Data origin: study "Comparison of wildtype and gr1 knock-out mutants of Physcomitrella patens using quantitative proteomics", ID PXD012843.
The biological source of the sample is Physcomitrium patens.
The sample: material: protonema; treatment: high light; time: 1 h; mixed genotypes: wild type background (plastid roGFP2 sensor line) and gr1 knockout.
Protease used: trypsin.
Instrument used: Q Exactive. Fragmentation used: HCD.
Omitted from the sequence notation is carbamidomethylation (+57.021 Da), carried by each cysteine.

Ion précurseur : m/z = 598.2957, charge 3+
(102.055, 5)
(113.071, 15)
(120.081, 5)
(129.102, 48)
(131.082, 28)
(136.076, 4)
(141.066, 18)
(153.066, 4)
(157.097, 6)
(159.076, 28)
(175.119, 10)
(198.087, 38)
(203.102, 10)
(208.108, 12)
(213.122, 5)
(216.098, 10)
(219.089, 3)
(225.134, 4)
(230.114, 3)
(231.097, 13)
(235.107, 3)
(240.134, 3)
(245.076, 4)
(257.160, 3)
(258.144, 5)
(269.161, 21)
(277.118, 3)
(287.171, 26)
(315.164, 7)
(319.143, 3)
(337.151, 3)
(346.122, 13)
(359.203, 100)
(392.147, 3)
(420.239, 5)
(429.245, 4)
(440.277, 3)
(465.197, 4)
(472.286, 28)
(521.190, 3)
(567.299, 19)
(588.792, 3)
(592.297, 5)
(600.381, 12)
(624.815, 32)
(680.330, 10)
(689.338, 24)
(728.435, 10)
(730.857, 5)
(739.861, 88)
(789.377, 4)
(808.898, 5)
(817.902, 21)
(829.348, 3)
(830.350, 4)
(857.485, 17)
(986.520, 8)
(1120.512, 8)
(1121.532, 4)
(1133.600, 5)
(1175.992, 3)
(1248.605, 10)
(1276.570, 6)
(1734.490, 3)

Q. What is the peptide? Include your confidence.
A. GTGVTEDFEEQKIPSR
Match confidence: almost certain, 99%

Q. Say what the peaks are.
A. y1 = 175.12, y3 = 359.20, y4 = 472.29, y5 = 600.38, y6 = 728.44, y7 = 857.49, y7++ = 429.25, y8 = 986.52, y9 = 1133.60, y9++ = 567.30, y10 = 1248.61, y10++ = 624.82, y11++ = 689.34, y12++ = 739.86, y14++ = 817.90, b2 = 159.08, b3 = 216.10, b4 = 315.16, y7-H2O++ = 420.24, y11-H2O++ = 680.33, y12-H2O++ = 730.86, y14-H2O++ = 808.90, b2-H2O = 141.07, b3-H2O = 198.09, a2 = 131.08, a4 = 287.17, p-H2O+++ = 592.30, int GV-CO = 129.10, int GV = 157.10, int TE-CO = 203.10, int TE = 231.10, int TGV-H2O = 240.13, int ED = 245.08, int QK = 257.16, int TGV = 258.14, int FE = 277.12, int TED = 346.12, int EDF = 392.15, int EDFE = 521.19, imm E = 102.06, imm F = 120.08

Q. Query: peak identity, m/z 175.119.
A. The m/z 175.119 peak is y1, meaning the last residue (R), charge 1+.